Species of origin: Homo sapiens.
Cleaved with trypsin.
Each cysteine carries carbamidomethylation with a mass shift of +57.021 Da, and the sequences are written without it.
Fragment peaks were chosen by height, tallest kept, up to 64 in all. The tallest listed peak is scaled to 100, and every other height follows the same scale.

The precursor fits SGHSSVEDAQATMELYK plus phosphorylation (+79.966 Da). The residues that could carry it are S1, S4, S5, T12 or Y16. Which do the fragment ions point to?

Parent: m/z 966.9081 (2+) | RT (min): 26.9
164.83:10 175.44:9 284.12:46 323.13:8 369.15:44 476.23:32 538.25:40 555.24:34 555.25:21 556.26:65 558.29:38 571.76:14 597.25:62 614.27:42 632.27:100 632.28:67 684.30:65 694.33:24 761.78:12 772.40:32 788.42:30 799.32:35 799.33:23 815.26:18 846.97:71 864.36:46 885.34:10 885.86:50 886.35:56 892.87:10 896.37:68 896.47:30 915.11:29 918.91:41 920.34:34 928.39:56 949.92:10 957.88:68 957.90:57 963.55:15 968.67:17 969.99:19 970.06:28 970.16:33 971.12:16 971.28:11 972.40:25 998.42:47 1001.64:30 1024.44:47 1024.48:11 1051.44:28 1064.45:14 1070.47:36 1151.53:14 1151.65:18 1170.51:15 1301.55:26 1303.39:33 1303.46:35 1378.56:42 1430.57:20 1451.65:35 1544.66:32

Site = Y16; peptide = SGHSSVEDAQATMELY[Phospho]K. Y16 fits y4 at 632.27, b13 at 1301.55 and b14 at 1430.57; the alternative, T12, fails to. ion(s): y4 at 632.27, b7 at 684.30 and b10 at 998.42 | fits: Y16 | does not fit: S5. Modification at Y16 explains y4 at 632.27, b7 at 684.30 and b10 at 998.42; modification at S4 does not.

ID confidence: 99%
Peak annotations:
* 632.27 = y4
* 684.30 = b7
* 957.90 = p-H2O++
* 886.35 = y15-NH3++
* 885.86 = y15-H2O++
* 998.42 = b10
* 864.36 = y6
* 369.15 = b4
* 614.27 = y4-H2O
* 1378.56 = y11
* 799.32 = b8
* 1051.44 = b11-H2O
* 1301.55 = b13
* 555.25 = b6
* 1430.57 = b14
* 1170.51 = b12
* 885.34 = b16-NH3++